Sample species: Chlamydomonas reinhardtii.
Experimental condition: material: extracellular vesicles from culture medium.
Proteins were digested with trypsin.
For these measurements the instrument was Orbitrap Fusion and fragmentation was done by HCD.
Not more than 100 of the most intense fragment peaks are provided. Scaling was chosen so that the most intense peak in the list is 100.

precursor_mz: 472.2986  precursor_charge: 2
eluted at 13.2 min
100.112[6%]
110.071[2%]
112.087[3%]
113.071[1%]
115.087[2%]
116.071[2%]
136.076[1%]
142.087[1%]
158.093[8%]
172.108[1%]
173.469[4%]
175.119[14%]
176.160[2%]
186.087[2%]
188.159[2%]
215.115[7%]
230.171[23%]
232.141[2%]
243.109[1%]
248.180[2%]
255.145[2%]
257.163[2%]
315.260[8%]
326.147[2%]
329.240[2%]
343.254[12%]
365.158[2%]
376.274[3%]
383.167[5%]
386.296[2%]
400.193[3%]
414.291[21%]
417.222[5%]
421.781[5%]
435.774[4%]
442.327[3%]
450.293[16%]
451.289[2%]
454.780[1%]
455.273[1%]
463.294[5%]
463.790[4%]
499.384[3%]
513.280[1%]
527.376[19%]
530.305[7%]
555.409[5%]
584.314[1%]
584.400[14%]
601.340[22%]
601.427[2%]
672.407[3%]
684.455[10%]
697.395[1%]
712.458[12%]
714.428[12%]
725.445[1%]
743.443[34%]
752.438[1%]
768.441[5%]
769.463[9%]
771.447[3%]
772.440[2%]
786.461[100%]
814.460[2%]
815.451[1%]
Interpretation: [+229.1629]-LAIGQGR (99%)
Modified residues: a TMT 6/10/11-plex tag on the N-terminus | Cleavages seen: 6 of 6 | From protein: EF-hand domain-containing protein (CHLRE_12g522300v5, A0A2K3D481) | Protein positions: 672-678 | Organism: Chlamydomonas reinhardtii | Observed mass: 942.583 Da | Order not shown by the fragments: none
Annotation: 175.12 y1 +R, 232.14 y2 +G, 417.22 y4 +GQ, 530.31 y5 +I, 601.34 y6 +A, 343.25 b1 +[+229.1629]-L, 414.29 b2 +A, 527.38 b3 +I, 584.40 b4 +G, 712.46 b5 +Q, 158.09 y1-NH3, 215.12 y2-NH3, 400.19 y4-NH3, 513.28 y5-NH3, 584.31 y6-NH3, 315.26 a1, 386.30 a2, 499.38 a3, 463.29 parent-H2O(2+), 463.79 parent-NH3(2+), 243.11 internal GQG, 112.09 immonium R-NH3, 230.17 cleaved tag